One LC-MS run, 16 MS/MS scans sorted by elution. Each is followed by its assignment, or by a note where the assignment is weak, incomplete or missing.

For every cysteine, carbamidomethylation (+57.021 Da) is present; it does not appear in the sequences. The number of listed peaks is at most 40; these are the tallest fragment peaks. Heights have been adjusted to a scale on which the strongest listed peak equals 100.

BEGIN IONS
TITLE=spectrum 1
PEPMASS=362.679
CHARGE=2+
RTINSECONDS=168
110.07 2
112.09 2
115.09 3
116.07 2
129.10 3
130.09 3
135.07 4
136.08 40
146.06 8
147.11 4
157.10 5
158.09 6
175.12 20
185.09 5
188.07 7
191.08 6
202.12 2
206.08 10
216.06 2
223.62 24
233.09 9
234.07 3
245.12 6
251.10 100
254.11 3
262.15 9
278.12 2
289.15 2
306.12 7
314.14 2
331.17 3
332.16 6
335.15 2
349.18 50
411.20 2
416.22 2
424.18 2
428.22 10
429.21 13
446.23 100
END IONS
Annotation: -
Likeliest peptide: no reliable match

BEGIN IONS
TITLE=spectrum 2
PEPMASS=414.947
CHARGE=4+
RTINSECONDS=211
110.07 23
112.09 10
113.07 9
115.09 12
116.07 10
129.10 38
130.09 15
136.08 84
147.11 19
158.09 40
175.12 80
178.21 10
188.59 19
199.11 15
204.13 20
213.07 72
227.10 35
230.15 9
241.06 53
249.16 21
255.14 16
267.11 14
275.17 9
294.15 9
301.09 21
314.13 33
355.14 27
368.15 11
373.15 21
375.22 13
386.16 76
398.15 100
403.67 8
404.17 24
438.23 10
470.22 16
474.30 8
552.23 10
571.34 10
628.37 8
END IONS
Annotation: -
Likeliest peptide: none found

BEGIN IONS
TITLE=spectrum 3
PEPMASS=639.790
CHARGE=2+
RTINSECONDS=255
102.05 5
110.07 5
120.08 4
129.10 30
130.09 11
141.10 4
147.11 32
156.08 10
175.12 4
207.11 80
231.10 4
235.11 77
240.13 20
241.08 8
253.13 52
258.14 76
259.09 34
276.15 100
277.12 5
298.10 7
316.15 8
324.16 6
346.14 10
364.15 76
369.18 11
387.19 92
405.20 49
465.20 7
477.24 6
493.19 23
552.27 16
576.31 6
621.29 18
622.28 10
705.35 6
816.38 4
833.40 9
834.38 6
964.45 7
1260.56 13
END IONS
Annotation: -
Likeliest peptide: not identified

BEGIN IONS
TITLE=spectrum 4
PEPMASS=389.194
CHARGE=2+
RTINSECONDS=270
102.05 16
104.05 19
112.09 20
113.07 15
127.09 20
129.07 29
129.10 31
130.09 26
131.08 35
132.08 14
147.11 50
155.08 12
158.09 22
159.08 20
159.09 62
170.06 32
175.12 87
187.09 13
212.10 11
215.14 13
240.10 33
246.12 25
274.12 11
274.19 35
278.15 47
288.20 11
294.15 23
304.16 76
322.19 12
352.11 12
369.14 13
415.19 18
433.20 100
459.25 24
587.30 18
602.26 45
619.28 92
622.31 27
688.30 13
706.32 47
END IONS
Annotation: -
Likeliest peptide: no reliable match

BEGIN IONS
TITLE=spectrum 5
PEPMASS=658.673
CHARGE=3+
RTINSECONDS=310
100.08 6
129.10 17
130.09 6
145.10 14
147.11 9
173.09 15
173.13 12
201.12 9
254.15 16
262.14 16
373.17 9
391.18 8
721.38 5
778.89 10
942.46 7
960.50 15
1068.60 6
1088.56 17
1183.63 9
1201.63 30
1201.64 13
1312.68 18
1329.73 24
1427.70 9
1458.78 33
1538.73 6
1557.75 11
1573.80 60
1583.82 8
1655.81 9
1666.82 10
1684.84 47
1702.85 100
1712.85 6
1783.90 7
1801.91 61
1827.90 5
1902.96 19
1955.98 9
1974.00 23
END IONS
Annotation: -
Likeliest peptide: unknown

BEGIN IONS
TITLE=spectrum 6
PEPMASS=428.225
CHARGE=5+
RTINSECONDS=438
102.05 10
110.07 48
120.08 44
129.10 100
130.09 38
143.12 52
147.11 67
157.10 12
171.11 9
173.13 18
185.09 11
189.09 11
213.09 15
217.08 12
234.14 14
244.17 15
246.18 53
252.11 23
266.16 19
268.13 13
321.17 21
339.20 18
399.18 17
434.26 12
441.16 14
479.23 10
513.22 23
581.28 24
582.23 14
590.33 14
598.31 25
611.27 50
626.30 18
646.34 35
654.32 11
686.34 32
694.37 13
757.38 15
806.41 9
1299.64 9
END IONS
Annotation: -
Likeliest peptide: no reliable match

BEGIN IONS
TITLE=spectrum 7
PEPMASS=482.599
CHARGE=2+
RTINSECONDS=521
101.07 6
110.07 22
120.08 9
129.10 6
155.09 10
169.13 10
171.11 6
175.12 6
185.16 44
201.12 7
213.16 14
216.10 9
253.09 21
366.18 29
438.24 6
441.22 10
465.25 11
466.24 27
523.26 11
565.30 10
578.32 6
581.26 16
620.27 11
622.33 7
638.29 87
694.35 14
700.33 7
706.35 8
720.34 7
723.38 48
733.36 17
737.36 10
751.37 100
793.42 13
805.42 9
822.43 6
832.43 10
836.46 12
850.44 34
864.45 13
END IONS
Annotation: -
Likeliest peptide: unknown

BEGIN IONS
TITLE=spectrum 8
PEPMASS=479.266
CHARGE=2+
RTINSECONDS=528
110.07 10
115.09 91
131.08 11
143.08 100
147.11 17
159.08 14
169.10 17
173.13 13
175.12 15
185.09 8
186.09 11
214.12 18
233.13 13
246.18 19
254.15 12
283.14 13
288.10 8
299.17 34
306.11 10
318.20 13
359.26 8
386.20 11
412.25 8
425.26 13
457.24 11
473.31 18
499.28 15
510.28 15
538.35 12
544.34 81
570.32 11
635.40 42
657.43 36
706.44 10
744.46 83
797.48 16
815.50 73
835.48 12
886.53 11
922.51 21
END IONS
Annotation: -
Likeliest peptide: unidentified

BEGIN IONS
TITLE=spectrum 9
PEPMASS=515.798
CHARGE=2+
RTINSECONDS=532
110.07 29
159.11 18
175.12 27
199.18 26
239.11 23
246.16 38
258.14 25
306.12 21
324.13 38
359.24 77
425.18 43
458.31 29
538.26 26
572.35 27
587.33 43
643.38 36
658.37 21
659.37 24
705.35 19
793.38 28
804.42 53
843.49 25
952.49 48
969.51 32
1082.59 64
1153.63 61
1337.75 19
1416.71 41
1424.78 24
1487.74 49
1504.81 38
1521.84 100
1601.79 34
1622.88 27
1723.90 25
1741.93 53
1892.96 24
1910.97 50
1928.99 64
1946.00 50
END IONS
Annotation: -
Likeliest peptide: none found

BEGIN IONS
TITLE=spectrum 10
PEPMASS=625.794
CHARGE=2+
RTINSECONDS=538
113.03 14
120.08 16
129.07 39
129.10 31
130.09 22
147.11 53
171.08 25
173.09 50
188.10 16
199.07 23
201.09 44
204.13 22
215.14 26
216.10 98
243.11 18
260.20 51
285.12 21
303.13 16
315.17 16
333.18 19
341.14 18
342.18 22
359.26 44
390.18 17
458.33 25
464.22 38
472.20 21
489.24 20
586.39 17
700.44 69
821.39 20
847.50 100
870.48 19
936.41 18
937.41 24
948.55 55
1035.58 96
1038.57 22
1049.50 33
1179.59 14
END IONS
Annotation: -
Likeliest peptide: unknown

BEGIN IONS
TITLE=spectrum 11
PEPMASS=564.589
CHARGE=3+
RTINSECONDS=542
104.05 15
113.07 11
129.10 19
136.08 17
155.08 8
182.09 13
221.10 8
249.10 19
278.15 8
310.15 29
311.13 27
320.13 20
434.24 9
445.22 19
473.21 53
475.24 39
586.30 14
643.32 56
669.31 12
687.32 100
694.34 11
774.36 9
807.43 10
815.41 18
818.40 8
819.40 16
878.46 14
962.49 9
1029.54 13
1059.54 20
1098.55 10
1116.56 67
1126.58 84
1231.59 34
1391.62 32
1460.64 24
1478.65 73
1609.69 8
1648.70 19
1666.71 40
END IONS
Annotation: -
Likeliest peptide: unknown

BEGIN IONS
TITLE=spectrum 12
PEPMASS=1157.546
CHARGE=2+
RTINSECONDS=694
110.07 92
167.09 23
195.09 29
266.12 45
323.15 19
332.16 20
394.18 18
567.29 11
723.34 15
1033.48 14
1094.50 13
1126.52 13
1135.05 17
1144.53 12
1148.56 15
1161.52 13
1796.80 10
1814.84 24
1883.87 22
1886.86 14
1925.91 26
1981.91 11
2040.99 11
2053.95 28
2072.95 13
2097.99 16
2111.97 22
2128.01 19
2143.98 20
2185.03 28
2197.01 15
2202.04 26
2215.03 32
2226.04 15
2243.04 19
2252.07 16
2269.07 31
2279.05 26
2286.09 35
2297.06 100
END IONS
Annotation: -
Likeliest peptide: no confident match

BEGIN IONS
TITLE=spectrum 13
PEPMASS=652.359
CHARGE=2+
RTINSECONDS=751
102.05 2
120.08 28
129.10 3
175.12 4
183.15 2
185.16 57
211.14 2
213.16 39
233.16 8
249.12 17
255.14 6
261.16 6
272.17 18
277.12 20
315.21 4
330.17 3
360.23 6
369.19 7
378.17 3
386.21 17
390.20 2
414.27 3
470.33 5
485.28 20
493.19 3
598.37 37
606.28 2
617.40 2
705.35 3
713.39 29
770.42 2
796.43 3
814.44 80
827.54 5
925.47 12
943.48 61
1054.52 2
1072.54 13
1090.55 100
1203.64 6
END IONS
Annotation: -
Likeliest peptide: unknown

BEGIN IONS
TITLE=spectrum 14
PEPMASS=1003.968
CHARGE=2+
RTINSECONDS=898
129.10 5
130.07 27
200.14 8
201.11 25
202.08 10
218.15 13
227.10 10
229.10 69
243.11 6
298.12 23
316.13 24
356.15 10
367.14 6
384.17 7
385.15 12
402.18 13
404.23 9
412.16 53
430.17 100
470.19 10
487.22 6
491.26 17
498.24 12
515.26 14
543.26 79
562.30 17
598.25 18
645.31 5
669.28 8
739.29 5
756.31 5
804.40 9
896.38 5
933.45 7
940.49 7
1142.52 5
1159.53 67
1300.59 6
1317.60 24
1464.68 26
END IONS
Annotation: -
Likeliest peptide: no reliable match

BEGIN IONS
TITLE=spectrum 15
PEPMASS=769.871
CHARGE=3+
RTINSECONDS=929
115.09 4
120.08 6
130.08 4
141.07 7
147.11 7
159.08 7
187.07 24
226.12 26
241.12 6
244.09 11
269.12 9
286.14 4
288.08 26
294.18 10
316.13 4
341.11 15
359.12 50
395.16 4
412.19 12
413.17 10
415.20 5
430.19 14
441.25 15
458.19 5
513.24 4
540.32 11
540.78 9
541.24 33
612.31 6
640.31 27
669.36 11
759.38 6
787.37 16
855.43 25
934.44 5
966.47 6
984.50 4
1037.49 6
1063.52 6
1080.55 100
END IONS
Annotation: -
Likeliest peptide: no reliable match

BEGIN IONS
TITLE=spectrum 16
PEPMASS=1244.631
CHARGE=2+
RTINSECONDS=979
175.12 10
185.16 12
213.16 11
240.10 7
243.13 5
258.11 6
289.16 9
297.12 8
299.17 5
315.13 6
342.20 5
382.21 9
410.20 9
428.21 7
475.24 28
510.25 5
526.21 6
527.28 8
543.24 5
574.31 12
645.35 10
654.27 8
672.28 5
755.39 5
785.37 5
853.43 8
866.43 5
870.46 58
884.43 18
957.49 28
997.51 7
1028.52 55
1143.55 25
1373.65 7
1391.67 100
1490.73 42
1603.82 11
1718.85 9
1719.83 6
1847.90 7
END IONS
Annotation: -
Likeliest peptide: no reliable match

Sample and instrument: Protein cleavage by trypsin. Acquisition was done on Orbitrap Fusion Lumos.